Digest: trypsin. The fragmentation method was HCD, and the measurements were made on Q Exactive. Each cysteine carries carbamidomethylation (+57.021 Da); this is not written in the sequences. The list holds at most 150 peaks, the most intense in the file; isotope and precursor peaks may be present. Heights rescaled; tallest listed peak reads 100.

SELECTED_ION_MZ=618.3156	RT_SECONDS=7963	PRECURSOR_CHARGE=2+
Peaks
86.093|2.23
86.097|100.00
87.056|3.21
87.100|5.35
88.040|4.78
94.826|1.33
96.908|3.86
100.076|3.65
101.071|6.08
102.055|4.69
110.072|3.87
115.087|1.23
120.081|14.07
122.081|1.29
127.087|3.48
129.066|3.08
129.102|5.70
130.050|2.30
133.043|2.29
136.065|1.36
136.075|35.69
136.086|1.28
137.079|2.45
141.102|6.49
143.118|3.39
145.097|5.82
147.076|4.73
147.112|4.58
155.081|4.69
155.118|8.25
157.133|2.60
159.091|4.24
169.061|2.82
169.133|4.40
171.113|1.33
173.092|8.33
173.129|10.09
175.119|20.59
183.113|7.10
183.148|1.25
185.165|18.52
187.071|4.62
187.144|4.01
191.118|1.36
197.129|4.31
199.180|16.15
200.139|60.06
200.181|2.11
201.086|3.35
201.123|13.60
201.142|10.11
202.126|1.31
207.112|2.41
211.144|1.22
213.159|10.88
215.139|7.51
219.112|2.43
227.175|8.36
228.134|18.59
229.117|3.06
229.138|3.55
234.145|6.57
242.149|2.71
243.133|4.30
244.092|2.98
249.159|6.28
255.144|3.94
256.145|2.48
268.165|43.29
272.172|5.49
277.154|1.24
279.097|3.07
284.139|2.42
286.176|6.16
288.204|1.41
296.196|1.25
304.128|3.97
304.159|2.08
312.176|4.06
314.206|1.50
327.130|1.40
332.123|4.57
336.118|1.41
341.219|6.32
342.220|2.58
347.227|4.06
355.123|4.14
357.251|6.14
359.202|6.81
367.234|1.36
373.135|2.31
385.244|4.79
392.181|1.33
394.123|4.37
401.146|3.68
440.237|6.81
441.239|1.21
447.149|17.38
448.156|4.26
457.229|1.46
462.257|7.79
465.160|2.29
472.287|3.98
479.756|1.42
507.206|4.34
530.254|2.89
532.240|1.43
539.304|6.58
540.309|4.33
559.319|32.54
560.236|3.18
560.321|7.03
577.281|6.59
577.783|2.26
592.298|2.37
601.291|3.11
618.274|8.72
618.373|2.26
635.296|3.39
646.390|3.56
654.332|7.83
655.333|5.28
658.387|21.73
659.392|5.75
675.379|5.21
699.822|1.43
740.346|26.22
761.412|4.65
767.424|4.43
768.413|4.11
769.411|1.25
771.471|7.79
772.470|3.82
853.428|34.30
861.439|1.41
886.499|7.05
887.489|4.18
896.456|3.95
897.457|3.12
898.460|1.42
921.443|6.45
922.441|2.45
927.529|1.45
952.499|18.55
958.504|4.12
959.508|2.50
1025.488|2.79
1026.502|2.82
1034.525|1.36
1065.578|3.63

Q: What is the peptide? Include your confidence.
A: EGYDLVSLSPR
Match confidence: confident

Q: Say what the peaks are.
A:
| m/z | ion |
|---|---|
| 86.097 | immonium L/I |
| 87.100 | immonium L/I isotope |
| 88.040 | immonium D |
| 102.055 | a(1) |
| 136.075 | immonium Y |
| 137.079 | immonium Y isotope |
| 169.061 | b(2)-H2O |
| 175.119 | y(1) |
| 187.071 | b(2) |
| 255.144 | y(2)-NH3 |
| 272.172 | y(2) |
| 332.123 | b(3)-H2O |
| 336.118 | int. GYD |
| 359.202 | y(3) |
| 392.181 | int. YDL |
| 447.149 | b(4)-H2O |
| 448.156 | b(4)-H2O isotope |
| 465.160 | b(4) |
| 472.287 | y(4) |
| 559.319 | y(5) |
| 560.236 | b(5)-H2O |
| 560.321 | y(5) isotope |
| 658.387 | y(6) |
| 659.392 | y(6) isotope |
| 771.471 | y(7) |
| 772.470 | y(7) isotope |
| 886.499 | y(8) |